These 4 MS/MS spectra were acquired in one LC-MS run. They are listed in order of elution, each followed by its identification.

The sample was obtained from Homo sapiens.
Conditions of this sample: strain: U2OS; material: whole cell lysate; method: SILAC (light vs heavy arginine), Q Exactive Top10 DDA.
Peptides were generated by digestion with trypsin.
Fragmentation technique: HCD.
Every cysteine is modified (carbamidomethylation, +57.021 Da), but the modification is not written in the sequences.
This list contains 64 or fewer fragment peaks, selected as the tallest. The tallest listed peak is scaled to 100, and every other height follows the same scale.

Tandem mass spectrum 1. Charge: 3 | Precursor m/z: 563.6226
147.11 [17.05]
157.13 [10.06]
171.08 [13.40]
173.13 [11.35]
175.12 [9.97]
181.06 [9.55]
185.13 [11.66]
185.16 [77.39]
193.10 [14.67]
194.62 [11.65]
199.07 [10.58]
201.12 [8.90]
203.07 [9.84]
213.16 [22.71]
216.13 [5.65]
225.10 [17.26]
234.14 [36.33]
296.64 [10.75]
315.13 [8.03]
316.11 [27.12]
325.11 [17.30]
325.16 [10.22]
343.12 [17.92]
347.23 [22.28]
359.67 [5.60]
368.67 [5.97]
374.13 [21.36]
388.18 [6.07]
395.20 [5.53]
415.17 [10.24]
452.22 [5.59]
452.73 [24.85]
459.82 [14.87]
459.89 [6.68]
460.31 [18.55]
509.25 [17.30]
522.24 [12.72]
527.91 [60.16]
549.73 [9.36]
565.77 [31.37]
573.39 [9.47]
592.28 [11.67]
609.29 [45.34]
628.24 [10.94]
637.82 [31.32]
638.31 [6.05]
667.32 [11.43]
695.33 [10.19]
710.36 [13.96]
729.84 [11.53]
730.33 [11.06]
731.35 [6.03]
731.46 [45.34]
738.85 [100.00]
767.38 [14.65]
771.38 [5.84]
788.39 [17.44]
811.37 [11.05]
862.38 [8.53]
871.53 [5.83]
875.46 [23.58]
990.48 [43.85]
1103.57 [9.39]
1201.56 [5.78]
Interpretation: LVSDGNIN[Deamidated]SDRIQEK [0.98]
Modifications: deamidation on N8
Calculated mass: 1687.8377 Da
Bonds covered: 8 of 14
Ions assigned:
  147.11 y1
  185.16 a2
  213.16 b2
  374.13 internal-SDGN
  637.82 y11^2+
  695.33 y12^2+
  729.84 y13-H2O^2+
  730.33 y13-NH3^2+
  738.85 y13^2+
  788.39 y14^2+
  875.46 y7
  990.48 y8
  1103.57 y9

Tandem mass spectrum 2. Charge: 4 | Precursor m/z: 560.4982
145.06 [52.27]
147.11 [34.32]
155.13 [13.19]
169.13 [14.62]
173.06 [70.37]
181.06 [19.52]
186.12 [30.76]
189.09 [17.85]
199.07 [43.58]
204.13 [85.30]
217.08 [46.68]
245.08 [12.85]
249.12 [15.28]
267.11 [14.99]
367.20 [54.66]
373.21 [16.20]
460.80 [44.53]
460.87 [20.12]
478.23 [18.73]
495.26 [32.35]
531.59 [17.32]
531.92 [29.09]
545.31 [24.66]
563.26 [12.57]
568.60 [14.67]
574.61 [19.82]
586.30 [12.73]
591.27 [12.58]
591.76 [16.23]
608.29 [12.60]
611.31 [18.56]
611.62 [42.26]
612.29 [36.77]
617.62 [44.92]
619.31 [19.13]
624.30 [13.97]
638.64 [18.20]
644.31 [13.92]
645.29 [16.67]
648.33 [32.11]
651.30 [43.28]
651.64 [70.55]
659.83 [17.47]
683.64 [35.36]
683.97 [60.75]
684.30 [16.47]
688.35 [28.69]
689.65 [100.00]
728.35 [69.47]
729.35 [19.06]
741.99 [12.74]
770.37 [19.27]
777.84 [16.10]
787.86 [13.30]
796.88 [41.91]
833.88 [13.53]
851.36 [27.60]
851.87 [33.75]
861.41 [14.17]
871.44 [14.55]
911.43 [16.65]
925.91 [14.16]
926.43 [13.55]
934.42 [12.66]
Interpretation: [Carbamyl]-EDTEEHHLRDYFEQYGK [0.99]
Modifications: carbamylation on the N-terminus
Calculated mass: 2237.9614 Da
Bonds covered: 13 of 16
Ions assigned:
  145.06 a1
  147.11 y1
  173.06 b1
  186.12 y2-H2O
  189.09 internal-DT-CO
  199.07 internal-DT-H2O
  204.13 y2
  217.08 internal-DT
  267.11 internal-EH
  367.20 y3
  478.23 y4-NH3
  495.26 y4
  531.59 y12^3+
  574.61 y13^3+
  617.62 y14^3+
  624.30 y5
  651.30 y15^3+
  651.64 y15^3+ isotope
  659.83 y10^2+
  689.65 y16^3+
  728.35 y11^2+
  796.88 y12^2+
  861.41 y13^2+
  925.91 y14^2+
  934.42 y7

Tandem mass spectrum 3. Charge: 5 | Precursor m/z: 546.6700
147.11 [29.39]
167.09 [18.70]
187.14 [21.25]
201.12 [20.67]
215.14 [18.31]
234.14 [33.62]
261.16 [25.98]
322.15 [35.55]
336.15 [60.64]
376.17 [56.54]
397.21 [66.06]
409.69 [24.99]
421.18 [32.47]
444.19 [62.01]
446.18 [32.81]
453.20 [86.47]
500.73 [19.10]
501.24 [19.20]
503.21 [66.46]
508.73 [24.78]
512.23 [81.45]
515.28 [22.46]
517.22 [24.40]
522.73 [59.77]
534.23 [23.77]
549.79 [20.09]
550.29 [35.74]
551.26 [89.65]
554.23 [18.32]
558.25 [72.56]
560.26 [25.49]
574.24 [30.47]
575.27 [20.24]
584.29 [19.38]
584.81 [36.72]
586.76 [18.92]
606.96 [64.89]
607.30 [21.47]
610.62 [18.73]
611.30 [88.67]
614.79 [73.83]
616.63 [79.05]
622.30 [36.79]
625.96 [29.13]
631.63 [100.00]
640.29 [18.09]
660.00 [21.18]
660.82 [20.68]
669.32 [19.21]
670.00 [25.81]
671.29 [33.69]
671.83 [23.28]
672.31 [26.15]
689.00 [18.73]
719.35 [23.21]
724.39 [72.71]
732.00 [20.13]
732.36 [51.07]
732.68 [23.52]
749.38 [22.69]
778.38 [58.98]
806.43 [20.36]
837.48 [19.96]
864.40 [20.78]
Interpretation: DRFN[Deamidated]HFSLTLNTNHGHILVDYSK [0.90]
Modifications: deamidation on N4
Calculated mass: 2728.3358 Da
Bonds covered: 14 of 22
Ions assigned:
  147.11 y1
  187.14 internal-LT-CO
  201.12 internal-SL
  215.14 internal-LT
  234.14 y2
  336.15 b5^2+
  397.21 y3
  409.69 b6^2+
  444.19 b7-H2O^2+
  453.20 b7^2+
  500.73 b8-H2O^2+
  512.23 y4
  534.23 b4
  551.26 b9-H2O^2+
  560.26 b9^2+
  584.81 y10^2+
  611.30 y5
  631.63 b16^3+
  669.32 b17^3+
  671.29 b5
  724.39 y6
  749.38 y13^2+
  778.38 b20^3+
  837.48 y7

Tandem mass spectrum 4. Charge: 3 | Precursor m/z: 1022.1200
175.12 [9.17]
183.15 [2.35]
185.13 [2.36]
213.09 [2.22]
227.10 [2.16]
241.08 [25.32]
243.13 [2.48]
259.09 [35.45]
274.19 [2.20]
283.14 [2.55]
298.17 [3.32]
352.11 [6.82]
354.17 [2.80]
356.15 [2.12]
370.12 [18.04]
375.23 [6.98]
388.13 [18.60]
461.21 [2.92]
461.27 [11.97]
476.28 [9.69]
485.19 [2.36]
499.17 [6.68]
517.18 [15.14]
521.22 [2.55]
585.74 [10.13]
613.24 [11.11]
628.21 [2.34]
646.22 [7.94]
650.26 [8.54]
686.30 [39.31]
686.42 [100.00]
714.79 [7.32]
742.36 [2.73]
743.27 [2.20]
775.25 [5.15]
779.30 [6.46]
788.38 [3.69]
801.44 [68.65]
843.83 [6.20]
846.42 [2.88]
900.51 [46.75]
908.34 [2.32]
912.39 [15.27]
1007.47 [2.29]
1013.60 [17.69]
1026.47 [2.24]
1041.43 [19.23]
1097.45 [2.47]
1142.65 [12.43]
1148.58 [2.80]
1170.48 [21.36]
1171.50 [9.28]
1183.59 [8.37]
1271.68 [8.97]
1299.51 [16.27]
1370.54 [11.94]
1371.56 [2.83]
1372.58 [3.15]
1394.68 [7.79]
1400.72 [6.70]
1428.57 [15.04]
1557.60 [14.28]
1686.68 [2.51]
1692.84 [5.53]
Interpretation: [Carbamyl]-M[Oxidation]LTESGDPEEEEEEEEELVDPLTTVR [0.90]
Modifications: carbamylation on the N-terminus and oxidation on M1
Calculated mass: 3063.3238 Da
Bonds covered: 10 of 25
Ions assigned:
  175.12 y1
  274.19 y2
  356.15 internal-PEE
  370.12 internal-EEE-H2O
  375.23 y3
  388.13 internal-EEE
  476.28 y4
  485.19 internal-PEEE
  517.18 internal-EEEE
  686.42 y6
  743.27 internal-PEEEEE
  801.44 y7
  900.51 y8
  1013.60 y9
  1271.68 y11
  1372.58 y24-NH3^2+
  1400.72 y12